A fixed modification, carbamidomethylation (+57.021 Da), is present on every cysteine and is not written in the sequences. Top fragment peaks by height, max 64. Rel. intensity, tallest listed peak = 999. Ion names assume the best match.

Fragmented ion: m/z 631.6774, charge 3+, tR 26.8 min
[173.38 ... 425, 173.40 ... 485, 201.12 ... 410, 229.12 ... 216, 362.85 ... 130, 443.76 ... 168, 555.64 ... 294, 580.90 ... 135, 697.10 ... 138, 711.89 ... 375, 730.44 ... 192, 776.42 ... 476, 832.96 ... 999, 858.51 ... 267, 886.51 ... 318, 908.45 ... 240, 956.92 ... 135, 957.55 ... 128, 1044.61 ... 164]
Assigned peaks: {"y8+": 886.51, "y8++": 443.76, "y9+ +A": 957.55, "y14++": 711.89, "y15++ +E": 776.42, "y16++ +I": 832.96, "y16+++": 555.64, "b2+ +DI": 229.12, "a2+": 201.12}
Putative peptide: DIIEAASHVAPGQTSLKR
Chance of being right: 0.90
Calculated monoisotopic mass: 1892.0116 Da; Precursor error: -0.6 ppm; Share of listed intensity explained: 59%; Cleavages seen: 5 of 17; Protein match: L-glutamate gamma-semialdehyde dehydrogenase (rocA2, A0A0D8FUP3); Position in protein: 723-740; Organism: Ferrimicrobium acidiphilum; Observed mass: 1892.010 Da; Order not fixed by the main ion series: D1-I2, A5-V9, P11-R18

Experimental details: Species sampled: Ferrimicrobium acidiphilum DSM 19497. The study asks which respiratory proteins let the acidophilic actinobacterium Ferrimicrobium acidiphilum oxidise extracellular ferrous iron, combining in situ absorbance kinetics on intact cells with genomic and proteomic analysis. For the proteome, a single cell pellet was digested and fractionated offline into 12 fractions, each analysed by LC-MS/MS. Proteins were proteolysed with trypsin. Which instrument and fragmentation? Orbitrap Fusion and HCD.